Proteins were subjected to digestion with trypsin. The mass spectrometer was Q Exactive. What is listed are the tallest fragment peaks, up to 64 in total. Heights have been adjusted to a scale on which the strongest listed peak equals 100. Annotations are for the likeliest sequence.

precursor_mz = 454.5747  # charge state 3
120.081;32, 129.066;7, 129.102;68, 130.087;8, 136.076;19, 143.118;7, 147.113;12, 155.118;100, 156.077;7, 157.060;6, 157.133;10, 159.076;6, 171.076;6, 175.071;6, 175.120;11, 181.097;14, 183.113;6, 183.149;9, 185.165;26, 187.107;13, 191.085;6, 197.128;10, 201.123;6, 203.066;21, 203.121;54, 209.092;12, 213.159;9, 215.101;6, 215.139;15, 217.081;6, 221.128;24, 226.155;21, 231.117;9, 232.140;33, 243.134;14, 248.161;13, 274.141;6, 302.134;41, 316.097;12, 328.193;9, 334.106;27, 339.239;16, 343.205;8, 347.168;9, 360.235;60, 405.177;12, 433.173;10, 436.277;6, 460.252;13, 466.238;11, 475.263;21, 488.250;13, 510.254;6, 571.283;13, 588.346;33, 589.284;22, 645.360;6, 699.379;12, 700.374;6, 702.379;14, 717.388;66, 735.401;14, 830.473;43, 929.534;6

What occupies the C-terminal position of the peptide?
That is lysine (K).

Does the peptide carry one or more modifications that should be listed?
None.

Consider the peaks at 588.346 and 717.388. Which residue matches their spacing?
The residue mass of glutamate (E) is 129.043, which matches the gap of 129.042.

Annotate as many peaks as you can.
147.11 is y1 +K; 360.24 is y3 +GR; 475.26 is y4 +D; 588.35 is y5 +L; 717.39 is y6 +E; 830.47 is y7 +I; 929.53 is y8 +V; 231.12 is b2 +VM; 433.17 is b4 +SD; 129.10 is y1-H2O; 130.09 is y1-NH3; 343.21 is y3-NH3; 699.38 is y6-H2O; 203.12 is a2; 405.18 is a4; 302.13 is int. SDV; 316.10 is int. MSD-H2O; 334.11 is int. MSD

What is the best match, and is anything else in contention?
1. VMSDVIELDGRK: 99%